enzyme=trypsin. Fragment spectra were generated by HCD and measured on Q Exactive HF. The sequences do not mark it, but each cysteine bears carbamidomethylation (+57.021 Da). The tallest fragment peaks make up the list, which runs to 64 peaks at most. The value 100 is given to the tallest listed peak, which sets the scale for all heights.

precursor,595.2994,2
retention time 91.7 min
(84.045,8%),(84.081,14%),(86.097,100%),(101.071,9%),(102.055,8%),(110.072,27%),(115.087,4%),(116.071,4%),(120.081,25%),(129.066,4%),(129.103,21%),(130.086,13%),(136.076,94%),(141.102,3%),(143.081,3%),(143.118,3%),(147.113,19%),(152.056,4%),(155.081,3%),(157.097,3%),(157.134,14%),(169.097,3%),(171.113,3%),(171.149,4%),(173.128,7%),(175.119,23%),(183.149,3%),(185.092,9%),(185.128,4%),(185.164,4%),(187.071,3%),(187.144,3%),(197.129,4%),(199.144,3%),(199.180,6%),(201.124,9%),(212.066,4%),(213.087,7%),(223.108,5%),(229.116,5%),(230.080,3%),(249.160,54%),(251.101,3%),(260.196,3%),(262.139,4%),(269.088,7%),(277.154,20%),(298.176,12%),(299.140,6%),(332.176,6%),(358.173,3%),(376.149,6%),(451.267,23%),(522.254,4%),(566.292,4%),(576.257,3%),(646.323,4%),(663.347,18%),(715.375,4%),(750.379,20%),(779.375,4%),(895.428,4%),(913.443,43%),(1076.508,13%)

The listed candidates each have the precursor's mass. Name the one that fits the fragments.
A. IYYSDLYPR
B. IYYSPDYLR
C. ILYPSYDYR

It is B, IYYSPDYLR. How many b and y ions match? 7 for A, 9 for B and 2 for C.

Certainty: 99%
Marked peaks: y1 at 175.119, y3 at 451.267, y4 at 566.292, y5 at 663.347, y5++ at 332.176, y6 at 750.379, y7 at 913.443, y8 at 1076.508, b2 at 277.154, y5-NH3 at 646.323, y7-H2O at 895.428, a2 at 249.160, internal-SP-CO at 157.097, internal-SP at 185.092, internal-PD at 213.087, internal-YS-CO at 223.108, internal-YS at 251.101, internal-PDY at 376.149, L/I immonium at 86.097, Y immonium at 136.076